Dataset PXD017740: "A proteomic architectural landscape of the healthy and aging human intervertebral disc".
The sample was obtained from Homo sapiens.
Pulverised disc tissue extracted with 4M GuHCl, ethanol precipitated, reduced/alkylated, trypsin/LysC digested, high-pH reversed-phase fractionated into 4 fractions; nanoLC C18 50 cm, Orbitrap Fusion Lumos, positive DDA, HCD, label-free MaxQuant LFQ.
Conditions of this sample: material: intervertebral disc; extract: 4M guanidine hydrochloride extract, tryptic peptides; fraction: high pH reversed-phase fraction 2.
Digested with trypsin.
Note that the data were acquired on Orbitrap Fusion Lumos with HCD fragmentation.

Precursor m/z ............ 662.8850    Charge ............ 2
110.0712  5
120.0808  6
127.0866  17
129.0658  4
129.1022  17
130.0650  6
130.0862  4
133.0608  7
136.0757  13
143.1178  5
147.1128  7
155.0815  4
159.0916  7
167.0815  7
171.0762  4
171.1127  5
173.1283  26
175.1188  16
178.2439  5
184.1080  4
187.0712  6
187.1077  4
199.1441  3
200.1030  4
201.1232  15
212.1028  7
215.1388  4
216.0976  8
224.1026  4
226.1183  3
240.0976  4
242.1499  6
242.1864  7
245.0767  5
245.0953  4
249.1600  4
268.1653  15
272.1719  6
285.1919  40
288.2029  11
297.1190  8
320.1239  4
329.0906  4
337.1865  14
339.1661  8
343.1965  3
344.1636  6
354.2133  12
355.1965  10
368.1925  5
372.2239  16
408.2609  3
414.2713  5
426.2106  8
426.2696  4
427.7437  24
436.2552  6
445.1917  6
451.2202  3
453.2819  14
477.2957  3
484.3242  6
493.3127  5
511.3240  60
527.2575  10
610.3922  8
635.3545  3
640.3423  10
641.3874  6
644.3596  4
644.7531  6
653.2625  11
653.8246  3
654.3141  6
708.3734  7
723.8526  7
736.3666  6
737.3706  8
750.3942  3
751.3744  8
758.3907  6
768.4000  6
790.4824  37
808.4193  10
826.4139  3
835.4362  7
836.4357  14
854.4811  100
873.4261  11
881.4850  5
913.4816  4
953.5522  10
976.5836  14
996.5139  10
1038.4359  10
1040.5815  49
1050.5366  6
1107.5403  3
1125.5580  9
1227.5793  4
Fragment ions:
147.11: y(1) +K
414.27: y(4) +PGI
511.32: y(5) +P
610.39: y(6) +V
854.48: y(8) +PM[Oxidation]
427.74: y(8)++
953.55: y(9) +V
1040.58: y(10) +S
285.19: b(2) +LK[Carbamyl]
372.22: b(3) +S
129.10: y(1)-H2O
130.09: y(1)-NH3
242.19: y(2)-H2O
790.48: y(8)-CH4SO
976.58: y(10)-CH4SO
268.17: b(2)-NH3
354.21: b(3)-H2O
355.20: b(3)-NH3
453.28: b(4)-H2O
344.16: internal VPM[Oxidation]
What it could be:
1) LK[Carbamyl]SVPM[Oxidation]VPPGIK (0.90)
Mods: carbamylation on K2 and oxidation on M6
Chemical formula: C60H105N15O16S
Monoisotopic mass: 1323.7584 Da
Taxon: Homo sapiens
Observed mass: 1323.755 Da